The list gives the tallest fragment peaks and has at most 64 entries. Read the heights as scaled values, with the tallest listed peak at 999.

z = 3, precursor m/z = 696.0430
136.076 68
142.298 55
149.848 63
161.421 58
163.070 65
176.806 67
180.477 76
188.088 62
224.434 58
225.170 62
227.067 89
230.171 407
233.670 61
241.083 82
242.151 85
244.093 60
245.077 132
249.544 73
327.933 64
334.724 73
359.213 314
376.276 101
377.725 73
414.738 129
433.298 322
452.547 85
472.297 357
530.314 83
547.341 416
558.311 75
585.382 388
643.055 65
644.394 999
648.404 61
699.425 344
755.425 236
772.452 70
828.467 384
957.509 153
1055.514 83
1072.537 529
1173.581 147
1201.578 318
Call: [TMT6plex]-EILNEEDEIQPNGK[TMT6plex] [near certain]
Modifications: a TMT 6/10/11-plex tag on the N-terminus and a TMT 6/10/11-plex tag on K14
Formula: C84[13C]8H150N20[15N]2O32
Calculated mass: 2085.0996 Da
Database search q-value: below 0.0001
Order not shown by the fragments: none
Marked peaks: 644.394 (y4), 1072.537 (b7), 547.341 (y3), 230.171 (whole tag), 585.382 (b3), 828.467 (b5), 472.297 (b2), 699.425 (b4), 433.298 (y2), 1201.578 (b8), 359.213 (b1), 755.425 (y5-NH3), 957.509 (b6), 1173.581 (a8), 245.077 (int(ED)), 376.276 (y1), 227.067 (int(ED-H2O)), 242.151 (int(IQ)), 530.314 (y3-NH3), 1055.514 (b7-NH3), 772.452 (y5), 244.093 (int(NE))

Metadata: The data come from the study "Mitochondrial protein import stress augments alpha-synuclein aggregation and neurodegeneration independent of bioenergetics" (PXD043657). The sample was sourced from Mus musculus. Recorded for this sample: material: spinal cord, Triton X-100 insoluble fraction; extract: 0.5% Triton X-100 insoluble fraction. The protease here was trypsin. The mass spectrometer used for acquisition was Orbitrap Fusion Lumos.